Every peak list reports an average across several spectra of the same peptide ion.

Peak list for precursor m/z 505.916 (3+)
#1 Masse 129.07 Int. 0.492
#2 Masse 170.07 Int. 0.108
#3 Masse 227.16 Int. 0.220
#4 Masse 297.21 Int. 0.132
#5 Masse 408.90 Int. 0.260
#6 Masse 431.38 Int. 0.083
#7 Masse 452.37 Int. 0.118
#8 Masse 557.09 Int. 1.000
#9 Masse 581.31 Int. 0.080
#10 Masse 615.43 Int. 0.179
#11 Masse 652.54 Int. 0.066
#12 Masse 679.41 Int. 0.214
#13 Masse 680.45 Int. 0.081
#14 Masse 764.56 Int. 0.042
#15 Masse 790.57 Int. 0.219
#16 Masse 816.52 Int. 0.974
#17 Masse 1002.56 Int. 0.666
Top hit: GNVDQWVEHYLR
Assignment confidence: low, 60%
Other candidates: something else, low, 40%
Explained peaks:
y6++: 408.90
y6: 816.52
y7: 1002.56

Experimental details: The specimen is from Zea mays. Fragment ions were generated by HCD. Low-resolution MS/MS; allow 0.5 m/z on fragment masses.